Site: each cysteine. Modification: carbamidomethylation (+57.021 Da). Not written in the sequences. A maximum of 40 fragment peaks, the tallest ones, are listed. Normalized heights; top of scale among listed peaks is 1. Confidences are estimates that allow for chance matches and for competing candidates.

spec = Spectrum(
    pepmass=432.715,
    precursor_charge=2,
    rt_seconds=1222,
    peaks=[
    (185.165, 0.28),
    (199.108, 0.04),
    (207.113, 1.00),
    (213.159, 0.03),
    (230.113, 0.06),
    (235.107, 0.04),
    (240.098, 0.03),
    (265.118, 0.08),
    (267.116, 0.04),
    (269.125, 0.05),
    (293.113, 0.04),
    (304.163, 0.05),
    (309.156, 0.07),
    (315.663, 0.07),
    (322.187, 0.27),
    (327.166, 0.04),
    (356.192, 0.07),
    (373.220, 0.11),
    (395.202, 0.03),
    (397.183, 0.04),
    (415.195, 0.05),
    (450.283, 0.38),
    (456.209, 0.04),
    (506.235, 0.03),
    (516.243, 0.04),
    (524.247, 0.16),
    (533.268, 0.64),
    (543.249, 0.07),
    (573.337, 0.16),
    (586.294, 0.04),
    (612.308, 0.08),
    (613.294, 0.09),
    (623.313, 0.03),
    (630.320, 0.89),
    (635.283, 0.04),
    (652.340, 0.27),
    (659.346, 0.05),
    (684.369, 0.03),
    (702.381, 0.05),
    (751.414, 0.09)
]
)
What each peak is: 304.163 is y2 +ER, 533.268 is y4 +TQ, 630.320 is y5 +P, 315.663 is y5(2+), 235.107 is b2 +SF, 516.243 is y4-17, 612.308 is y5-18, 613.294 is y5-17, 415.195 is b4-18, 543.249 is b5-18, 207.113 is a2, 199.108 is internal-PT, 230.113 is internal-TQ, 309.156 is internal-PTQ-18, 327.166 is internal-PTQ, 456.209 is internal-PTQE
Leading candidate: SFPTQER
Assignment confidence: 75%

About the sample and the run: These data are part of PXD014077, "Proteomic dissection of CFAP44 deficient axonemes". The sample originates from Leishmania mexicana MHOM/GT/2001/U1103. Experimental condition: strain: MHOM/GT/2001/U1103 Cas9 T7; material: flagellar skeletons (axonemes) of promastigotes; genotype: parental (Cas9 T7); extract: detergent- and salt-insoluble flagellar skeleton fraction. Digestion enzyme: trypsin. Data were collected with HCD fragmentation on Q Exactive.